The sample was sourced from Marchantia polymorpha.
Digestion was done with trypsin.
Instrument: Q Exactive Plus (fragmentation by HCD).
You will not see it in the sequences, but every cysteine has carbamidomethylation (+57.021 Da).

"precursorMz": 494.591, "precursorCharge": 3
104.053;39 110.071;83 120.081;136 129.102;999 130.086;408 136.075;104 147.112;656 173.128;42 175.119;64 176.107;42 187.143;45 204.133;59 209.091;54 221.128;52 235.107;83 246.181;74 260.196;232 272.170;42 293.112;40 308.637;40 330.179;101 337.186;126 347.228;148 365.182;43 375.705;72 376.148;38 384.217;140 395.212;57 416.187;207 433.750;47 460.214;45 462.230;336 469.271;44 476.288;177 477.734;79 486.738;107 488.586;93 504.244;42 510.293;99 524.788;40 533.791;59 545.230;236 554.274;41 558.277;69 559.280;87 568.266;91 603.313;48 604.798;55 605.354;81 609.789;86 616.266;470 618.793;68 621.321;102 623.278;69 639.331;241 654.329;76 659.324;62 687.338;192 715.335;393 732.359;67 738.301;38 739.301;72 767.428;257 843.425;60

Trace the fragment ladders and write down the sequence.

The precursor m/z of 494.591 at charge 3+ translates to a neutral mass of 1480.751 Da.

In the y series, reading runs from the C-terminus and begins at water plus a proton (19.018):
y1 147.112: +128.094 = K
y2 246.181: +99.069 = V
y3 347.228: +101.047 = T
y4 510.293: +163.065 = Y
y5 639.331: +129.038 = E
y6 767.428: +128.097 = K
End of the y ladder to MH+: 714.33 = a gap, not read here

Series: b; read from: N-terminus; start: a proton (1.007):
b? 416.187: +415.180 = a gap, not read here
b? 545.230: +129.043 = E
b? 616.266: +71.036 = A
b? 715.335: +99.069 = V
b? 843.425: +128.090 = K

Putting the steps together: <415.180>EAVKEYTVK. This is not a full sequence.

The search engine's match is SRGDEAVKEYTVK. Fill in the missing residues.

Gap 415.180 -> SRGD (415.182)
Whole peptide: calculated 1480.752 Da, measured 1480.751.

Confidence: 99%
Annotated peaks:
* 129.102 = y1-H2O
* 130.086 = y1-NH3
* 136.075 = imm(Y)
* 147.112 = y1
* 246.181 = y2
* 293.112 = internal-EY
* 308.637 = b6++
* 347.228 = y3
* 375.705 = y6-NH3++
* 384.217 = y6++
* 416.187 = b4
* 433.750 = y7++
* 469.271 = y8++
* 477.734 = b9-H2O++
* 486.738 = b9++
* 488.586 = precursor-H2O+++
* 510.293 = y4
* 524.788 = y9-H2O++
* 533.791 = y9++
* 545.230 = b5
* 568.266 = b10++
* 609.789 = b11-H2O++
* 616.266 = b6
* 618.793 = b11++
* 621.321 = y5-H2O
* 639.331 = y5
* 659.324 = b12-H2O++
* 687.338 = a7
* 715.335 = b7
* 767.428 = y6
* 843.425 = b8